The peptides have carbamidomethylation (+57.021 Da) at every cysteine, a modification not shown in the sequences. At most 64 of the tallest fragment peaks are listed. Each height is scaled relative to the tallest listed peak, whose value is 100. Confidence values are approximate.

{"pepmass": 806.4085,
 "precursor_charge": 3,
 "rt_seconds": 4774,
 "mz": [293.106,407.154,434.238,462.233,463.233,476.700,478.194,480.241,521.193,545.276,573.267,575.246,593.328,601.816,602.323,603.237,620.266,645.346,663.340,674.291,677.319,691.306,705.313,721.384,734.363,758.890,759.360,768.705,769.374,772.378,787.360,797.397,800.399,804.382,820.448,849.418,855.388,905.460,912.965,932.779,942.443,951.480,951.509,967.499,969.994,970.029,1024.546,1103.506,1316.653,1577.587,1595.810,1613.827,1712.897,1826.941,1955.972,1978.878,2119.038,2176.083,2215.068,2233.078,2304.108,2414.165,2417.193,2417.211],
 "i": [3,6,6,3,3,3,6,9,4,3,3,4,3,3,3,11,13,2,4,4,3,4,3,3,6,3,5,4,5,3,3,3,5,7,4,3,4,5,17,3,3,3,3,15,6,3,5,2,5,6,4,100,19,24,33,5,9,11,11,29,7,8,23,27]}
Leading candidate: LAGGYENVPTVDIHMVQIGFEK (confidence 99%)
Mass error: -2.5 ppm; Order taken from the database: T10-V11, D12-H14, G19-K22
Interpreted peaks: 407.15: int. YEN, 434.24: a5, 462.23: b5, 480.24: y4, 573.27: b6-H2O, 593.33: y5, 663.34: int. PTVDIH, 677.32: a7, 705.31: b7, 721.38: y6, 758.89: y13++, 787.36: b8-NH3, 800.40: p-H2O+++, 804.38: b8, 820.45: y7, 905.46: y16-NH3++, 951.51: y8, 969.99: y17-NH3++, 1316.65: y11, 1595.81: y14-H2O, 1613.83: y14, 1712.90: y15, 1826.94: y16, 1955.97: y17, 2119.04: y18, 2176.08: y19, 2215.07: y20-H2O, 2233.08: y20, 2304.11: y21, 2417.19: p

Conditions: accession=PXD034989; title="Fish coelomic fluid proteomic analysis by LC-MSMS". Cleavage enzyme: trypsin. For these measurements the instrument was timsTOF Pro.